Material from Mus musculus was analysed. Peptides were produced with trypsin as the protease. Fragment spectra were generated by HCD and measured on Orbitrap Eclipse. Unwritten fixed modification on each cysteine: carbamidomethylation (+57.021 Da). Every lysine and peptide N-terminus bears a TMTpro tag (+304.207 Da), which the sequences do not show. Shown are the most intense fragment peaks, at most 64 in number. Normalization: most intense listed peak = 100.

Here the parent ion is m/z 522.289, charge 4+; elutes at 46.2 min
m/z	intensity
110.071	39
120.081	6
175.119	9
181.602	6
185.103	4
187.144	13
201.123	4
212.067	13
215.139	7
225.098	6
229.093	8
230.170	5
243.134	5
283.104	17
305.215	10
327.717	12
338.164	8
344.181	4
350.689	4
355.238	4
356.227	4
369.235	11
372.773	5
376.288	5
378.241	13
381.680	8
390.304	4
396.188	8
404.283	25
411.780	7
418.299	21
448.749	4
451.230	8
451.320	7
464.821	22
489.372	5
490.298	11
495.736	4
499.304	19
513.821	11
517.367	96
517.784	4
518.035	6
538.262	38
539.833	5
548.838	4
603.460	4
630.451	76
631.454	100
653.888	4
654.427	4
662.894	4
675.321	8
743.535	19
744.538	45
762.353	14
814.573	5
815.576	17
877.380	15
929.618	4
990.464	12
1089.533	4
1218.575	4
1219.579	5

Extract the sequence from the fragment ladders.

The precursor ion (m/z 522.289, charge 4+) has a neutral mass of 2085.127 Da.

y ladder from the C-terminus, baseline water + proton = 19.018:
y1 175.119: +156.101 = R
y3 451.230: +276.111 = a gap that could be E + F
y4 538.262: +87.032 = S
y5 675.321: +137.059 = H
y6 762.353: +87.032 = S
y7 877.380: +115.027 = D
y8 990.464: +113.084 = L/I
y9 1089.533: +99.069 = V
y10 1218.575: +129.042 = E
Remainder from the last y ion to MH+: 867.56 = a gap that could be K(+304.21) + M, after taking off the terminal +304.21

b series, read from the N-terminus, starting from a proton (1.007):
b1 404.283: +403.276 = V with the terminal +304.21
b2 517.367: +113.084 = L/I
b3 654.427: +137.060 = H

Across the two ladders, b 654.427 to the complement of y 1218.575: 214.14 = a gap that could be L/I + T

The steps fix VLH[gap 214.14]EVLDSHS[gap 276.111]R, where a mass stands for residues that they leave open. L is written for L/I.

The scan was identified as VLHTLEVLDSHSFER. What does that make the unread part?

214.14: TL, 214.132 by calculation
276.111: FE, 276.111 by calculation
Calculated mass 2085.118 Da; observed 2085.127 Da.

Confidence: 99%
Interpreted peaks:
mz,ion
110.071,H immonium
120.081,F immonium
175.119,y1
187.144,int(TL-CO)
215.139,int(TL)
225.098,int(SH)
243.134,int(LE)
305.215,whole tag
327.717,b3^2
338.164,y5^2
344.181,int(TLE)
369.235,b4-H2O^2
376.288,a1
378.241,b4^2
381.680,y6^2
404.283,b1
451.230,y3
489.372,a2
490.298,b6-H2O^2
495.736,y8^2
499.304,b6^2
517.367,b2
517.784,parent-H2O^4
518.035,parent-NH3^4
538.262,y4
539.833,b7-H2O^2
548.838,b7^2
653.888,b9-H2O^2
654.427,b3
662.894,b9^2
675.321,y5
762.353,y6
877.380,y7
990.464,y8
1089.533,y9
1218.575,y10
1219.579,y10 M+1